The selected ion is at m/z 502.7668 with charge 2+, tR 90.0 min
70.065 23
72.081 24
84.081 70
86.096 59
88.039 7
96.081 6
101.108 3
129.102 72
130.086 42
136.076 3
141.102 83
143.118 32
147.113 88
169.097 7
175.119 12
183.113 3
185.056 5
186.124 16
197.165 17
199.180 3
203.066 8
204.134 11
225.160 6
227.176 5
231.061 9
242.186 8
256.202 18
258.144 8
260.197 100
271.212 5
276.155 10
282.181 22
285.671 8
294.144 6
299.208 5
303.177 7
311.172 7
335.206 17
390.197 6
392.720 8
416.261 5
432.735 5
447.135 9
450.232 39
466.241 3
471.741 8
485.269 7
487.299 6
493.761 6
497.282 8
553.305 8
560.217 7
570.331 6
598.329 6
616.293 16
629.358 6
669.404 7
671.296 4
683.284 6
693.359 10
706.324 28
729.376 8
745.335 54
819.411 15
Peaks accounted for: 147.113 y1 | 260.197 y2 | 706.324 y6 | 819.411 y7 | 299.208 b2 | 745.335 b6 | 129.102 y1-H2O | 130.086 y1-NH3 | 242.186 y2-H2O | 282.181 b2-NH3 | 271.212 a2 | 493.761 parent-H2O^2 | 447.135 internal SDED | 84.081 imm K-NH3 | 86.096 imm L/I | 88.039 imm D | 101.108 imm K
Proposed peptide: K(+57.02)LSDEDIK
Probability correct: 45%
Lower-ranked matches: (+57.02)-KLSDEDIK, 40%
Source protein: Cytochrome c-553 (HP_1227, O25825)
Location: 79-86

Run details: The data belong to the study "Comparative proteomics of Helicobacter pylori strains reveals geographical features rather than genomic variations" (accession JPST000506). Conditions of this sample: organism: Helicobacter pylori. The proteins underwent trypsin digestion.